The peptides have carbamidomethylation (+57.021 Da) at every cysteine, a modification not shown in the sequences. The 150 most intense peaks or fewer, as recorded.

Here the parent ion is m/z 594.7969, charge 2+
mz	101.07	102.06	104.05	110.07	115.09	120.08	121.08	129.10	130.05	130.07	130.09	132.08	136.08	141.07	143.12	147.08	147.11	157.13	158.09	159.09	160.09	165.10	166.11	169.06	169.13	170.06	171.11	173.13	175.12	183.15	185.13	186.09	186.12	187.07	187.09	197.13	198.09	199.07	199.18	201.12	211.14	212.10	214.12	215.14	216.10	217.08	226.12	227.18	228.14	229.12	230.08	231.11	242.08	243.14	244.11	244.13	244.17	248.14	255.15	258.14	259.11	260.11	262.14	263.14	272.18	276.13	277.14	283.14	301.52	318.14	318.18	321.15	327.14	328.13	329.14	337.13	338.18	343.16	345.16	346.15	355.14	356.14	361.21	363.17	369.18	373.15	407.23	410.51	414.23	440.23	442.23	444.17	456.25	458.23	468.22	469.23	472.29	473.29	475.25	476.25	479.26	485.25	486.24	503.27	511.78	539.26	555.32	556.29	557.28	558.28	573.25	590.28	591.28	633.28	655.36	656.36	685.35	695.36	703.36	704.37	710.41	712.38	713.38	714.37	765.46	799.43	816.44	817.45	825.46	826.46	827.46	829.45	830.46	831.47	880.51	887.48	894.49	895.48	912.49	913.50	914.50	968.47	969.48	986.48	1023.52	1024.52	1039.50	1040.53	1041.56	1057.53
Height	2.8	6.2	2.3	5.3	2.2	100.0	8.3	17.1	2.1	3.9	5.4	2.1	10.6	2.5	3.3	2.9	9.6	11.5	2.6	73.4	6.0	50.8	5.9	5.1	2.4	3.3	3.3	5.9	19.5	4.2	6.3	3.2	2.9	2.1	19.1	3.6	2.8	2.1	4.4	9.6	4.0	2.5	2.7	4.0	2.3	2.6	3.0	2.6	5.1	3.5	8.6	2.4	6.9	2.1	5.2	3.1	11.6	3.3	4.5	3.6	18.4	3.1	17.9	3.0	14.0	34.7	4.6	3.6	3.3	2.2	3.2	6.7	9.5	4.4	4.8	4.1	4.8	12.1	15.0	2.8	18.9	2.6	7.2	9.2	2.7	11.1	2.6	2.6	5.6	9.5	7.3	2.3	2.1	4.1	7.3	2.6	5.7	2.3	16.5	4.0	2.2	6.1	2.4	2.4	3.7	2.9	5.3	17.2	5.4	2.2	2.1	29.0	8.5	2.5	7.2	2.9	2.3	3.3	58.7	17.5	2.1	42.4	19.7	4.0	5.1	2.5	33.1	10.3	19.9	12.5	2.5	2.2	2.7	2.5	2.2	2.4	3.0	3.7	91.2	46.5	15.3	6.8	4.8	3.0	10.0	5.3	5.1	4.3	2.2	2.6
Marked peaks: a1 (102.06) | y1-H2O (129.10) | y1-NH3 (130.09) | y1 (147.11) | imm W (159.09) | imm W isotope (160.09) | b2-H2O (169.06) | b2 (187.07) | y2 (262.14) | y2 isotope (263.14) | internal-DNV (329.14) | internal-LDN (343.16) | a3 (345.16) | b3-H2O (355.14) | b3-H2O isotope (356.14) | y3 (361.21) | b3 (373.15) | internal-LDNV (442.23) | y4-NH3 (458.23) | b4-H2O (468.22) | b4-H2O isotope (469.23) | y4 (475.25) | y4 isotope (476.25) | y5-NH3 (573.25) | y5 (590.28) | y5 isotope (591.28) | y6-H2O (685.35) | y6 (703.36) | y6 isotope (704.37) | y7 (816.44) | y7 isotope (817.45)
Plausible peptides:
* EGWILDNVDK: 99%
Chemical formula: C53H81N13O18 | Mass error: -2.5 ppm | Share of listed intensity explained: 31% | Backbone bonds with an ion: 8 of 9 | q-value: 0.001 | Precursor neutral mass: 1187.579 Da | Stretches of unproven order: E1-G2

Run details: The sample was obtained from Dreissena rostriformis bugensis. Conditions of this sample: material: digestive gland. The peptides come from proteins digested with trypsin. What were the spectra measured on? Q Exactive HF-X.